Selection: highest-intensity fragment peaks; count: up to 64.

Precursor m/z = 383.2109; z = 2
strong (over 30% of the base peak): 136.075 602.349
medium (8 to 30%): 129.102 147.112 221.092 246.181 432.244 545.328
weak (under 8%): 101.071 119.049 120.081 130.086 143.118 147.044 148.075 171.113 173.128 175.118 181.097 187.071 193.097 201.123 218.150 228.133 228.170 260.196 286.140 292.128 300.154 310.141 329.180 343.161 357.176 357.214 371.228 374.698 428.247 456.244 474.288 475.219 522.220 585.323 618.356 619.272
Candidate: YGLGEVK, near certain, 99%
Calculated monoisotopic mass: 764.4069 Da; Mass error: +0.5 ppm; Share of listed intensity explained: 81%; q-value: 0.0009
Peak identities:
129.102	y1-H2O
130.086	y1-NH3
136.075	imm(Y)
143.118	int. GL-CO
147.112	y1
171.113	int. GL
187.071	int. GE
193.097	a2
221.092	b2
228.133	int. GLG
228.170	y2-H2O
246.181	y2
286.140	int. GEV
300.154	int. LGE
357.176	int. GLGE
357.214	y3-H2O
374.698	p-NH3++
432.244	y4
545.328	y5
585.323	y6-NH3
602.349	y6

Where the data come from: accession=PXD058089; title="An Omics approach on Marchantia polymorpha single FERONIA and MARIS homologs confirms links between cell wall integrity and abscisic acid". Species: Marchantia polymorpha. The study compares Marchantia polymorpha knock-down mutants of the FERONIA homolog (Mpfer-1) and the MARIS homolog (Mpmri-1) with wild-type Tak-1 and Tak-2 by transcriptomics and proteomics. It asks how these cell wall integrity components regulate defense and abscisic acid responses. Experimental condition: run type: fraction series; material: thallus with rhizoids; pooled conditions: Tak-1, Tak-2, Mpfer-1, Mpmri-1; extract: strong cation exchange fractionation; fraction: SCX fraction 6. Digest: trypsin. The fragmentation method was HCD, and the measurements were made on Q Exactive Plus.